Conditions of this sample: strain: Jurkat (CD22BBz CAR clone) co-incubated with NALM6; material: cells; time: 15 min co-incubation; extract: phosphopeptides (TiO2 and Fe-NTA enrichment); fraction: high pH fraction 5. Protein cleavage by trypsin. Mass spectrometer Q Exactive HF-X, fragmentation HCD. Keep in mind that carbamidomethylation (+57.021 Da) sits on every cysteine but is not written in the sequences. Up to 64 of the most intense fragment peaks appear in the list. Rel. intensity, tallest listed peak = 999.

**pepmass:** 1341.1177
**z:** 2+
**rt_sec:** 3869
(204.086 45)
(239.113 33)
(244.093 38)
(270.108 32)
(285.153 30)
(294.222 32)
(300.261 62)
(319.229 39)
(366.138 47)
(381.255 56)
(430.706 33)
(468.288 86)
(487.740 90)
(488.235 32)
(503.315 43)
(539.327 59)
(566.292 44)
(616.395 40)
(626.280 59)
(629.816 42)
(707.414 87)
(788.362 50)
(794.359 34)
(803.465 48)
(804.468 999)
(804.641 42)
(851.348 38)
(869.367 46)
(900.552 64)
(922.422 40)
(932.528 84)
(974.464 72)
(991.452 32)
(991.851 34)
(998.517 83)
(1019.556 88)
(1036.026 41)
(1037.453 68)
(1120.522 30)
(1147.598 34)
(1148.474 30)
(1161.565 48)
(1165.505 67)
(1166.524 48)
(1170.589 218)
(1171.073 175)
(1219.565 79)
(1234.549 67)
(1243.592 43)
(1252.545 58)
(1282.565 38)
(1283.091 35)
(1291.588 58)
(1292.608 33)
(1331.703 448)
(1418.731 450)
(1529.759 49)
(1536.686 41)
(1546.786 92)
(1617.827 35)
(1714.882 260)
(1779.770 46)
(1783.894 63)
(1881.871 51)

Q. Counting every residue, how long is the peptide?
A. It contains 26 residues.

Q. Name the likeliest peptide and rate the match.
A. DQPDGSSLS[+79.9663]PAQSPSQSQPPAASSLR[+6.0201]
Certainty: 0.95

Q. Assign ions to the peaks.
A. 244.093 b_2; 270.108 int(PDG); 294.222 y_2; 381.255 y_3; 468.288 y_4; 539.327 y_5; 707.414 y_7; 804.468 y_8; 869.367 b_9-H3PO4; 932.528 y_9; 1019.556 y_10; 1036.026 y_21-H3PO4++; 1037.453 b_11-H3PO4; 1147.598 y_11; 1165.505 b_12-H3PO4; 1170.589 y_24-H3PO4++; 1219.565 y_24++; 1252.545 b_13-H3PO4; 1331.703 y_13; 1418.731 y_14; 1529.759 y_15-NH3; 1546.786 y_15; 1617.827 y_16; 1714.882 y_17; 1779.770 b_18-H3PO4; 1783.894 y_18-H3PO4; 1881.871 y_18

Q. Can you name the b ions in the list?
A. b2.